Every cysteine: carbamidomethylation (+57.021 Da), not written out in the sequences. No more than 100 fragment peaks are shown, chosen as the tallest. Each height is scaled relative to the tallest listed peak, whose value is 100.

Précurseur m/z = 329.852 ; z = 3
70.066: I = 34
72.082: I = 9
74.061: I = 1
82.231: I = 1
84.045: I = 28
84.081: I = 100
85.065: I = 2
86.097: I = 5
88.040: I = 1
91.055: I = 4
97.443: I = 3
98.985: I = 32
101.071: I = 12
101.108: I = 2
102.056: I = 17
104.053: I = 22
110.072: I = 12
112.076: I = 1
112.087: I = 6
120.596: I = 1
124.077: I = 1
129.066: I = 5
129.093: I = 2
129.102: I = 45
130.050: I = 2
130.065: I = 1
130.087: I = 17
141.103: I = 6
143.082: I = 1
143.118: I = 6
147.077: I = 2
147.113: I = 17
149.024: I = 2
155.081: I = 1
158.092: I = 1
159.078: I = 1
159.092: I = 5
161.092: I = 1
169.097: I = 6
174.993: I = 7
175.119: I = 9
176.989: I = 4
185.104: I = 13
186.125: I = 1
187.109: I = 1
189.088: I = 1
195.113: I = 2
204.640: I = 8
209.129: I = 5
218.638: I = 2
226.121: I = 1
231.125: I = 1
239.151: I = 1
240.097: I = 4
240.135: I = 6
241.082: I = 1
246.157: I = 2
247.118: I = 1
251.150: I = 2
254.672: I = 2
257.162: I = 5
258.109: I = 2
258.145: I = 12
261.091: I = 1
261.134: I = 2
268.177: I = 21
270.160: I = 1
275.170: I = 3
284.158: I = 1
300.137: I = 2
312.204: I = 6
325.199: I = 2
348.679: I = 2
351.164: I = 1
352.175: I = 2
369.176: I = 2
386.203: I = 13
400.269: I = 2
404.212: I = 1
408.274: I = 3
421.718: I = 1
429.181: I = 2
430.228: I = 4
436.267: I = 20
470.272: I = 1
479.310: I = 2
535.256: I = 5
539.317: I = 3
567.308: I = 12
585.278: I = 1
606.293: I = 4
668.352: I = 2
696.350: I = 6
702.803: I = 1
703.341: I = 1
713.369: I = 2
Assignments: y1 = 147.113 | y1++ = 74.061 | y2 = 275.170 | y3 = 404.212 | y4 = 535.256 | y5 = 606.293 | y6 = 703.341 | y6++ = 352.175 | y7++ = 430.228 | b6 = 713.369 | y1-H2O = 129.102 | y1-NH3 = 130.087 | y2-H2O = 257.162 | y2-NH3 = 258.145 | y3-H2O = 386.203 | y7-NH3++ = 421.718 | b2-NH3 = 268.177 | b4-NH3 = 436.267 | b4-NH3++ = 218.638 | b5-NH3 = 567.308 | b5-NH3++ = 284.158 | b6-NH3 = 696.350 | b6-NH3++ = 348.679 | a1 = 101.108 | internal PAM = 300.137 | internal RPA = 325.199 | internal PAME = 429.181 | P immonium = 70.066 | E-H2O immonium = 84.045 | K-NH3 immonium = 84.081 | Q immonium = 101.071 | E immonium = 102.056 | M immonium = 104.053 | R-NH3 immonium = 112.087
Best hit: KRPAMEQK (secure)
Modifications: none
Monoisotopic mass: 986.5331 Da
Bond coverage: 7 of 7
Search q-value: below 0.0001
Source protein: TBC1 domain family, member 19 (Tbc1d19, Q8VDV7)
Protein positions: 123-130
Observed mass: 986.534 Da
Order not fixed by the main ion series: none

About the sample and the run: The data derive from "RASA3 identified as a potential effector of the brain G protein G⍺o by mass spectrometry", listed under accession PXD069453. Source species: Mus musculus. Experimental condition: material: whole brain lysate immunoprecipitate; treatment: anti-Gαo IP, GDP; dose: 100 µM nucleotide; extract: gel plug in-gel tryptic digest. Digestion: trypsin. Setup: Q Exactive Plus, HCD.